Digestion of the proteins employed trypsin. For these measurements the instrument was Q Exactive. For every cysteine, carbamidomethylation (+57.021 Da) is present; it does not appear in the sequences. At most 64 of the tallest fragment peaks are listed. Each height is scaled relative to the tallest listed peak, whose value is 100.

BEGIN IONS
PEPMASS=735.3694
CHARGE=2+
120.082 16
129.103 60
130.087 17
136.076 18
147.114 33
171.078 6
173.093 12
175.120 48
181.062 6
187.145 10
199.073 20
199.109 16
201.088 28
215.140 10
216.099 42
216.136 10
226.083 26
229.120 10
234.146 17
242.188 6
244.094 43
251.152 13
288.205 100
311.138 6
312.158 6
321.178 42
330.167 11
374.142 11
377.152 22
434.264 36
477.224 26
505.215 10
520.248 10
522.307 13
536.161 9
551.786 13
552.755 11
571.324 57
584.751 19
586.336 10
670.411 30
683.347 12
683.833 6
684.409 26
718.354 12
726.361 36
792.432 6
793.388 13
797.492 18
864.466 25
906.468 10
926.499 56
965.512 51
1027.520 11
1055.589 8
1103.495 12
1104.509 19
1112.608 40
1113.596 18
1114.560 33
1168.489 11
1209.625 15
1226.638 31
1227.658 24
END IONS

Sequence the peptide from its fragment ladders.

The 2+ precursor at m/z 735.3694 corresponds to a neutral mass of 1468.724 Da.

For the y series, read from the C-terminus and start from water plus a proton (19.018):
y1 147.114: +128.096 = K
y2 234.146: +87.032 = S
y3 321.178: +87.032 = S
y4 434.264: +113.086 = L/I
y5 571.324: +137.060 = H
y6 684.409: +113.085 = L/I
y7 797.492: +113.083 = L/I
y9 1055.589: +258.097 = a gap consistent with E + E
y10 1112.608: +57.019 = G
y11 1226.638: +114.030 = N
Delta (MH+ - last y): 243.09 = possibly D + Q, or E + N, or G + W (order not shown)

The steps fix [243.09]NG[258.097]LLHLSSK, where a mass stands for residues that they leave open. Each L may be isoleucine.

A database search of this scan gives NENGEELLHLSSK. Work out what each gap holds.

The gap of 243.09 is NE, calculated 243.086.
The gap of 258.097 is EE, calculated 258.085.
The peptide's calculated mass is 1468.716 Da.

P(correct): 99%
Peaks accounted for: 129.10 is y1-H2O; 571.32 is y5; 244.09 is b2; 321.18 is y3; 216.10 is a2; 1112.61 is y10; 434.26 is y4; 726.36 is precursor-H2O 2+; 147.11 is y1; 1226.64 is y11; 226.08 is b2-H2O; 684.41 is y6; 797.49 is y7; 234.15 is y2; 130.09 is y1-NH3; 1209.63 is y11-NH3; 216.14 is y2-H2O; 1055.59 is y9